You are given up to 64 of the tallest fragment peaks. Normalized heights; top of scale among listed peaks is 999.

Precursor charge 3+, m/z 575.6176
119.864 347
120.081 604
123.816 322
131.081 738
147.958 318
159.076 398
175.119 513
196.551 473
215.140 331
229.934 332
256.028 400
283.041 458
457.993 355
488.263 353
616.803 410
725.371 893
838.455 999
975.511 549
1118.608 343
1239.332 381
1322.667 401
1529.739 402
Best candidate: SALEDSFHLQQFFR
Confidence: 90%
PTMs: none
Theoretical neutral mass: 1723.8318 Da
Precursor error: -0.5 ppm
Explained intensity: 49%
Bond coverage: 5 of 13
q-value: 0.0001
Species: Sparus aurata
Observed mass: 1723.831 Da
Peak identities:
838.46 → y6
725.37 → y5
131.08 → a2
120.08 → immonium F
975.51 → y7
175.12 → y1
159.08 → b2
488.26 → y7 2+

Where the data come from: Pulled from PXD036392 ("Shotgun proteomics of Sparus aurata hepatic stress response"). The material is from Sparus aurata. Conditions of this sample: material: liver; trial: net handling; time: 45 days. The protein sample was treated with trypsin for digestion. Measured on Q Exactive.